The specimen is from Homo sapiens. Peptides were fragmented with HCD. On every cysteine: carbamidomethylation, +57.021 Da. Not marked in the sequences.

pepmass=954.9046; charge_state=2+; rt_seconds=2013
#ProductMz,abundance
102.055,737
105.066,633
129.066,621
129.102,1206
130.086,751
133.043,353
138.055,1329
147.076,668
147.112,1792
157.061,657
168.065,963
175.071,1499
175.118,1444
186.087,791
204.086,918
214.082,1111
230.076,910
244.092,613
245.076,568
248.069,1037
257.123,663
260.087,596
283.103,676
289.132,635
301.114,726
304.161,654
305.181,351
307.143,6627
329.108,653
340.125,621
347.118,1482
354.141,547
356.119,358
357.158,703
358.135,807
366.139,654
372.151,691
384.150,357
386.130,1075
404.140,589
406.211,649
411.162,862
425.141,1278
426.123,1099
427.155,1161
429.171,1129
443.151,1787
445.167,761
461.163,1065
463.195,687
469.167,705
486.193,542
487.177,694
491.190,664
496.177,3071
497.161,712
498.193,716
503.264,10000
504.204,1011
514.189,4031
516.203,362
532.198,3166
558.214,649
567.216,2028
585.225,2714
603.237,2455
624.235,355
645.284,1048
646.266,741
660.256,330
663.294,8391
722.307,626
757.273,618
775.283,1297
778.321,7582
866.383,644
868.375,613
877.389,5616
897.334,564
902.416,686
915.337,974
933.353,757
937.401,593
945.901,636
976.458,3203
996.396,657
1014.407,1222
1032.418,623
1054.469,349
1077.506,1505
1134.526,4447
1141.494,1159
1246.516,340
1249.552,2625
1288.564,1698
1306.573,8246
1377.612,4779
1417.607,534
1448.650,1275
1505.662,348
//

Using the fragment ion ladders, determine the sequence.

The 2+ precursor ion, m/z 954.9046, has neutral mass 1907.795 Da.

The y series is read from the C-terminus and starts from water plus a proton (19.018):
y1 147.112: +128.094 = K
y2 307.143: +160.031 = C(+57.02)
y3 406.211: +99.068 = V
y4 503.264: +97.053 = P
y5 663.294: +160.030 = C(+57.02)
y6 778.321: +115.027 = D
y7 877.389: +99.068 = V
y8 976.458: +99.069 = V
y9 1077.506: +101.048 = T
y10 1134.526: +57.020 = G
y11 1249.552: +115.026 = D
y12 1306.573: +57.021 = G
y13 1377.612: +71.039 = A
y14 1448.650: +71.038 = A
y15 1505.662: +57.012 = G
How far from the last y ion to MH+? 403.14 = a gap, left open

Starting from a proton (1.007), the b series reads from the N-terminus:
b2 175.071: +174.064 = perhaps S + S
b4 347.118: +172.047 = a gap that may be D + G (this step gives no order)
b5 404.140: +57.022 = G
b6 461.163: +57.023 = G
b7 532.198: +71.035 = A
b8 603.237: +71.039 = A
b9 660.256: +57.019 = G
b10 775.283: +115.027 = D
b12 933.353: +158.070 = a gap that may be A + S, or G + T (this step gives no order)
b13 1032.418: +99.065 = V
b15 1246.516: +214.098 = a gap that may be D + V (this step gives no order)

These singly charged ions give only part of the sequence: <174.064><172.047>GGAAGDGTVVDCPVCK.

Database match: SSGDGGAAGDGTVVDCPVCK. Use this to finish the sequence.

Gap 174.064 -> SS (174.064)
Gap 172.047 -> GD (172.048)
Calculated mass 1907.799 Da; observed 1907.795 Da.

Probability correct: 99%
Peaks accounted for: 129.066 internal GA, 129.102 y1-H2O+, 130.086 y1-NH3+, 133.043 Imm-C(cam), 147.076 a2+, 147.112 y1+, 157.061 b2-H2O+, 175.071 b2+, 186.087 internal GGA, 214.082 b3-H2O+, 230.076 internal GDG, 244.092 internal AGD, 257.123 internal GGAA, 260.087 internal SGD, 289.132 y2-H2O+, 301.114 internal DGGA, 307.143 y2+, 329.108 b4-H2O+, 347.118 b4+, 357.158 internal CPV, 386.130 b5-H2O+, 404.140 b5+, 406.211 y3+, 443.151 b6-H2O+, 461.163 b6+, 503.264 y4+, 504.204 a7+, 514.189 b7-H2O+, 532.198 b7+, 585.225 b8-H2O+, 603.237 b8+, 645.284 y12-NH3++, 646.266 y5-NH3+, 660.256 b9+, 663.294 y5+, 757.273 b10-H2O+, 775.283 b10+, 778.321 y6+, 877.389 y7+, 915.337 b12-H2O+, 933.353 b12+, 945.901 precursor-H2O++, 976.458 y8+, 1014.407 b13-H2O+, 1032.418 b13+, 1077.506 y9+, 1134.526 y10+, 1246.516 b15+, 1249.552 y11+, 1288.564 y12-H2O+, 1306.573 y12+, 1377.612 y13+, 1448.650 y14+, 1505.662 y15+